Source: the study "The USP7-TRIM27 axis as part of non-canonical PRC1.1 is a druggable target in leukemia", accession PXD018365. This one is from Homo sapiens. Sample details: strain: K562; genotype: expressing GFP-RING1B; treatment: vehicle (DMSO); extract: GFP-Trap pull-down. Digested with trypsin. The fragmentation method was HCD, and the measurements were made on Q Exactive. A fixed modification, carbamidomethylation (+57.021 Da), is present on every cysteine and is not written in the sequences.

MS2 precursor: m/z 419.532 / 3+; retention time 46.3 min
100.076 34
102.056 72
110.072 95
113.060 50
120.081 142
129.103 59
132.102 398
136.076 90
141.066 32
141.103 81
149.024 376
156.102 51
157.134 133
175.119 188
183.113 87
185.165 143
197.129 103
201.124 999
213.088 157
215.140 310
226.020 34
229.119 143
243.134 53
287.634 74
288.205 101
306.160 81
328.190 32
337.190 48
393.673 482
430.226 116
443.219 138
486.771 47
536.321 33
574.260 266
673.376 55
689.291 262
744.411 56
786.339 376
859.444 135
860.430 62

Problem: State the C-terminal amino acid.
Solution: That is arginine (R).

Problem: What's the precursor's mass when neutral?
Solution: 1255.574 Da, i.e. (m/z − 1.00728) × 3.

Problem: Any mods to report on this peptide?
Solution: No, nothing to report.

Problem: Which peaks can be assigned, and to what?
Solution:
  102.06 Imm-E
  110.07 Imm-H
  175.12 y1
  201.12 a2
  213.09 internal PD
  215.14 internal LE-CO
  229.12 b2
  243.13 internal LE
  287.63 y4++
  306.16 y2
  393.67 y6++
  443.22 y3
  574.26 y4
  689.29 y5
  786.34 y6

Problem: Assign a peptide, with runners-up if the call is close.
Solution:
* DLELPDMHMR (99%)

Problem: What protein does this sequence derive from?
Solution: Polyhomeotic-like protein 2 (PHC2, Q8IXK0), residues 768 to 777.

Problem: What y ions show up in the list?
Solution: y1, y2, y3, y4, y5 and y6.

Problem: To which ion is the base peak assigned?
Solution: Identity of m/z 201.124: a2 - the first 2 residues (DL), charge 1+, minus CO.